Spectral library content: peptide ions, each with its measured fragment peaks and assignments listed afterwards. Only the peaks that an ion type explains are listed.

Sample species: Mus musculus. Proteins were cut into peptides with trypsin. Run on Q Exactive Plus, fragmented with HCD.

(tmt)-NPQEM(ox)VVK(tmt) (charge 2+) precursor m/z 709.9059
230.169 74 cleaved tag
316.217 17 a1+
344.212 56 b1+
355.160 5 internal PQE
376.274 26 y1+
475.342 14 y2+
574.412 5 y3+
657.446 13 y4-CH4SO+
677.906 100 precursor-CH4SO++
698.365 8 b4+
786.491 5 y5-CH4SO+
880.464 5 b6-CH4SO+
1011.599 20 y7-CH4SO+
Reliability: 0.99

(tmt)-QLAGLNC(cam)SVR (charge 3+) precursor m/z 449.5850
158.092 9 y1-NH3+
175.119 37 y1+
230.170 100 cleaved tag
274.188 6 y2+
330.234 17 a1+
358.229 87 b1+
361.219 14 y3+
443.316 9 a2+
471.313 56 b2+
521.250 20 y4+
542.350 26 b3+
599.371 56 b4+
618.266 14 y5-NH3+
635.293 29 y5+
788.373 7 y7-NH3+
805.398 12 y7+
Reliability: 0.99

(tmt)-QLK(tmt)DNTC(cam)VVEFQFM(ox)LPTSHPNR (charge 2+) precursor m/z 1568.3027
175.118 27 y1+
230.169 75 cleaved tag
272.135 10 y2-NH3+
330.233 16 a1+
358.227 45 b1+
369.186 19 y3-NH3+
386.213 49 y3+
471.311 18 b2+
523.273 18 y4+
610.304 19 y5+
808.403 56 y7+
828.570 21 b3+
921.484 17 y8+
943.593 53 b4+
1057.630 18 b5+
1417.771 11 b8+
1426.711 18 y12-CH4SO+
1536.304 100 precursor-CH4SO++
1559.781 11 precursor-NH3++
Reliability: 0.99

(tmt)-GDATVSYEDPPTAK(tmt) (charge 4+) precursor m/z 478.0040
102.055 18 imm E
136.075 78 imm Y
223.107 100 internal SY-CO
230.170 35 cleaved tag
251.102 20 internal SY
314.204 8 y4-H2O++
323.209 24 y4++
362.730 66 y5-H2O++
371.736 53 y5++
376.275 58 y1+
402.218 60 b2+
408.139 9 internal YED
445.260 14 a3+
447.312 51 y2+
473.255 54 b3+
530.348 11 y3-H2O+
546.307 26 a4+
548.359 31 y3+
556.292 67 b4-H2O+
574.302 91 b4+
627.403 19 y4-H2O+
645.415 37 y4+
673.370 24 b5+
724.452 10 y5-H2O+
742.390 12 b6-H2O+
742.462 24 y5+
Reliability: 0.99

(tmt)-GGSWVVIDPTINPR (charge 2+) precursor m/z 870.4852
112.087 6 imm R-NH3
158.092 9 y1-NH3+
175.118 20 y1+
199.107 7 internal PT
230.169 52 cleaved tag
255.144 18 y2-NH3+
272.170 15 y2+
287.191 8 b1+
369.186 11 y3-NH3+
403.250 7 a3+
426.233 8 internal PTIN
431.243 15 b3+
589.327 10 a4+
617.320 21 b4+
697.396 100 y6+
716.390 23 b5+
815.458 17 b6+
1043.565 31 b8+
1044.571 34 b8+ isotope
Reliability: 0.99

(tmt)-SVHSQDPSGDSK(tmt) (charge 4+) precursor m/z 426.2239
110.071 35 imm H
216.097 7 internal SQ
230.169 60 cleaved tag
232.156 7 y2++
277.167 24 b3++
311.677 8 b4-H2O++
317.201 11 b1+
320.682 12 b4++
331.123 7 internal SQD
357.138 6 internal DPSG
375.706 13 b5-H2O++
376.274 74 y1+
384.712 15 b5++
388.274 7 a2+
416.269 33 b2+
433.220 21 b6-H2O++
433.714 13 b6-NH3++
442.225 100 b6++
463.305 43 y2+
525.332 6 a3+
553.327 20 b3+
560.323 7 y3-H2O+
617.342 9 y4-H2O+
640.359 7 b4+
883.440 7 b6+
Reliability: 0.99